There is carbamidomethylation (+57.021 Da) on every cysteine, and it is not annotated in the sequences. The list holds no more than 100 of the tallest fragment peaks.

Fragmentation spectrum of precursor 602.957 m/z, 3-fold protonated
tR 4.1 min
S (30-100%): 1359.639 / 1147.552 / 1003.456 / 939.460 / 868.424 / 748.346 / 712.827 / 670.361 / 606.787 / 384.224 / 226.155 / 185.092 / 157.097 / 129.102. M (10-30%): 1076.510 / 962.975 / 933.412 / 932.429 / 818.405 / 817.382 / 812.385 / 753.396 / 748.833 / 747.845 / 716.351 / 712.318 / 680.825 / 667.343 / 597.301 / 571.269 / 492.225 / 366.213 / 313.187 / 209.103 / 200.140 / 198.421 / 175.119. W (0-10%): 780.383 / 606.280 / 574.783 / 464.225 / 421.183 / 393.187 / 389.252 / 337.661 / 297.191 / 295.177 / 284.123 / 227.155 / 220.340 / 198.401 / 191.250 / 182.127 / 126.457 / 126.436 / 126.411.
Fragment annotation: 175.119 is y1 +R | 389.252 is y3 +TI | 670.361 is y6 +GSH | 932.429 is y8 +DM(+15.99) | 1003.456 is y9 +A | 606.280 is y11++ +AH | 712.318 is y13++ +PD | 747.845 is y14++ +A | 185.092 is b2 +SP | 313.187 is b3 +K | 157.097 is b3++ | 384.224 is b4 +A | 667.343 is b7 +PDA | 753.396 is y7-CH4SO | 868.424 is y8-CH4SO | 939.460 is y9-CH4SO | 1359.639 is y13-CH4SO | 295.177 is b3-H2O | 366.213 is b4-H2O | 284.123 is int APD | 297.191 is int PKA | 421.183 is int PDAH
Potential peptides:
1. SPKAPDAHADM(+15.99)GSHTIR, almost certain
Explained intensity: 52%
Bonds covered: 10 of 16
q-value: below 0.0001
Organism: Sordaria macrospora
Precursor neutral mass: 1805.849 Da

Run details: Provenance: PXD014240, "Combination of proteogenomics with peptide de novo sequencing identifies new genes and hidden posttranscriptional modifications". Biological source: Sordaria macrospora. The sample: strain: R19027 (wild type); genotype: wild type; genome: PRJNA391581; material: mycelium; time: 7 days; medium: BMM liquid medium; method: trypsin digestion, pH 8. Proteins were proteolysed with trypsin.